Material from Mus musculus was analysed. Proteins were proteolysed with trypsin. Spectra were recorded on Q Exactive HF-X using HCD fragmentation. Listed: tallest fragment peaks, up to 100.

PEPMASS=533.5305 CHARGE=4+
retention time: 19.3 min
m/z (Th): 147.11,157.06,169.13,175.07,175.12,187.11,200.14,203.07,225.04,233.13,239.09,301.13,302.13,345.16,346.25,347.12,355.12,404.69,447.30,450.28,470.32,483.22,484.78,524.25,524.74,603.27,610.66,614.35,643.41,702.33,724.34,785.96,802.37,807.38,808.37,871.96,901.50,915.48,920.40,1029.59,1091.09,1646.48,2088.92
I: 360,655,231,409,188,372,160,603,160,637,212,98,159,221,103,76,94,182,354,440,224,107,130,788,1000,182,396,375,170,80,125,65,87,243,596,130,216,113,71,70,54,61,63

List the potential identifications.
{"SDVSGDSKQPTKGNSPVTAKK": "99%"}

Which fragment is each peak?
203.07 (b2), 175.07 (a2), 610.66 (y18(3+)), 614.35 (y12(2+)), 147.11 (y1), 447.30 (y4), 901.50 (y9), 643.41 (y6), 302.13 (b3), 871.96 (y17(2+)), 915.48 (y18(2+)), 346.25 (y3), 347.12 (int(SGDS)), 1029.59 (y10), 785.96 (y15(2+))

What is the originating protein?
p21-activated protein kinase-interacting protein 1 (Pak1ip1, Q9DCE5), residues 347 to 367.

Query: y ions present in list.
y1, y3, y4, y6, y9, y10, y12, y15, y17 and y18.